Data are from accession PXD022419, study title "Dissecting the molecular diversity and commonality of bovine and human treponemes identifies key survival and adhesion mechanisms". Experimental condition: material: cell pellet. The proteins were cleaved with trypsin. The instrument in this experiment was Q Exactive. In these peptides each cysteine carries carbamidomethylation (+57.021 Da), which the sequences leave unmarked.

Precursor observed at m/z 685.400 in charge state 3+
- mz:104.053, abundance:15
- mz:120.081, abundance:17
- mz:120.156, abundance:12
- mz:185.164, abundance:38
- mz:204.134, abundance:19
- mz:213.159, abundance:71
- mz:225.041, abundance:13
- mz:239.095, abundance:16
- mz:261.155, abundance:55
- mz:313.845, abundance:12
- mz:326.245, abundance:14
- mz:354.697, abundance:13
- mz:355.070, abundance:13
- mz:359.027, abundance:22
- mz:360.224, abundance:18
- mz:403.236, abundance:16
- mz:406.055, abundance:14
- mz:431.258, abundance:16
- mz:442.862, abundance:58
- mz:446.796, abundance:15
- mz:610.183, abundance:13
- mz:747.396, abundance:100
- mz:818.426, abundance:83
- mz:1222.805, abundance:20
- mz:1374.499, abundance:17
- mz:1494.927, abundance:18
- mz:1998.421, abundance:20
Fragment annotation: 204.134 = y2+, 261.155 = y3+, 360.224 = y4+, 431.258 = y5+, 747.396 = y9+, 818.426 = y10+, 213.159 = b2+, 326.245 = b3+, 185.164 = a2+
Best match: IVLLNDTVAALLAGASTAVGGK
Match confidence: probable
Modifications: none; Theoretical neutral mass: 2053.1783 Da; Explained intensity: 56%; Cleavages seen: 8 of 21; Source protein: Hexokinase (HMPREF9195_01356, A0AA87TEV2); Protein positions: 188-209; Observed mass: 2053.178 Da